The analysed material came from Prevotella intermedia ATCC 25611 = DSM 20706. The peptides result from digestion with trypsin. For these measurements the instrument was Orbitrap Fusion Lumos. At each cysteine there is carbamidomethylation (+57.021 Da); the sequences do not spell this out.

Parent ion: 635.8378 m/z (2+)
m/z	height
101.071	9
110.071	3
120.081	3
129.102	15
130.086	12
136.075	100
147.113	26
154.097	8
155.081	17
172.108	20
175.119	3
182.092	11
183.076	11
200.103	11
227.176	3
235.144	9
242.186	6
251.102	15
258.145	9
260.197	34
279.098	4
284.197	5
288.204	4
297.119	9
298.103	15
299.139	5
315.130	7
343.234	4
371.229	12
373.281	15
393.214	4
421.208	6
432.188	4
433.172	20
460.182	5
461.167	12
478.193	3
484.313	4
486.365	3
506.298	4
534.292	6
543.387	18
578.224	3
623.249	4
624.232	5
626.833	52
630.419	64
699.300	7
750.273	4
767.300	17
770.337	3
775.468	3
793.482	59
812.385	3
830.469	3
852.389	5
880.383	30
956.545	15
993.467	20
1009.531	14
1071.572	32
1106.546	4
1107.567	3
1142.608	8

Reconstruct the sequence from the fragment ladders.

The precursor ion at m/z 635.8378 carries charge 2+, so its neutral mass is 1269.661 Da.

Take water plus a proton (19.018) as the start and read the y series from the C-terminus:
y1 147.113: +128.095 = K
y2 260.197: +113.084 = L/I
y3 373.281: +113.084 = L/I
y4 486.365: +113.084 = L/I
y5 543.387: +57.022 = G
y6 630.419: +87.032 = S
y7 793.482: +163.063 = Y
y8 956.545: +163.063 = Y
y9 1071.572: +115.027 = D
y10 1142.608: +71.036 = A
Between the last y ion and the whole peptide (MH+): 128.06 = Q

b fragments, read from the N-terminus, starting with one proton (1.007):
b2 200.103: +199.096 = possibly A + Q (order not shown)
b3 315.130: +115.027 = D
b4 478.193: +163.063 = Y

The match is QADYYSGLILK (calculated mass 1269.661 Da). Caveat: nothing in these steps tells L from I.

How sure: almost certain
Annotation:
101.071 a1
129.102 y1-H2O
130.086 y1-NH3
136.075 imm Y
147.113 y1
172.108 a2
182.092 b2-H2O
183.076 b2-NH3
200.103 b2
227.176 int LI
242.186 y2-H2O
251.102 int YS
258.145 int SGL
260.197 y2
279.098 int DY
284.197 int GLI
297.119 b3-H2O
298.103 b3-NH3
315.130 b3
371.229 int SGLI
373.281 y3
421.208 int YSGL
460.182 b4-H2O
461.167 b4-NH3
478.193 b4
486.365 y4
543.387 y5
623.249 b5-H2O
624.232 b5-NH3
626.833 p-H2O(2+)
630.419 y6
767.300 b7-H2O
775.468 y7-H2O
793.482 y7
880.383 b8-H2O
956.545 y8
993.467 b9-H2O
1071.572 y9
1106.546 b10-H2O
1142.608 y10